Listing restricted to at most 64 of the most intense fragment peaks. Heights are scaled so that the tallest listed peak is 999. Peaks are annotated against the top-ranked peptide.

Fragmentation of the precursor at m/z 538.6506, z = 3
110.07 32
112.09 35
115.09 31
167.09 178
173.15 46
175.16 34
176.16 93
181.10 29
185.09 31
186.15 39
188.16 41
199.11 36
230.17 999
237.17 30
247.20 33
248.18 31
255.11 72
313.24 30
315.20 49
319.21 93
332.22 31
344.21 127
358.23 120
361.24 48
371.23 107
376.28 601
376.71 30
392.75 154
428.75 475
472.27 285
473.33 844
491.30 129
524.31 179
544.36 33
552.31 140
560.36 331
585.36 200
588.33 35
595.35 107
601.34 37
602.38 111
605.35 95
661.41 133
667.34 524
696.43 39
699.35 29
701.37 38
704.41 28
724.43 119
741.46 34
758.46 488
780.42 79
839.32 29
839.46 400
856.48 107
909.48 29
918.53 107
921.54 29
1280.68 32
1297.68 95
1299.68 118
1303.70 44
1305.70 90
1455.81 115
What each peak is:
intact tag	230.17
y2	473.33
y1	376.28
y5	758.46
b5 2+	428.75
b5-NH3	839.46
y3	560.36
b2	472.27
b3	585.36
y4	661.41
b1	344.21
b4-NH3	724.43
b4 2+	371.23
b5	856.48
internal PT	199.11
Imm-R-NH3	112.09
b4	741.46
internal SP	185.09
y2 2+	237.17
internal PT-H2O	181.10
Matches:
1. [+229.1629]-NQLRDPTSPK[+229.1629], 99%
Theoretical neutral mass: 1612.9302 Da | Cleavages seen: 9 of 9 | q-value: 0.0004 | Residues the ladder does not order: none

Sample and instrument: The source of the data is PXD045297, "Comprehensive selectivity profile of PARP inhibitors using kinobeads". Derived from Homo sapiens. Conditions of this sample: material: lysate mix of HEK293, K-562, HepG2 cells and placenta; method: kinobeads pull-down, TMT labelled. The protease here was trypsin.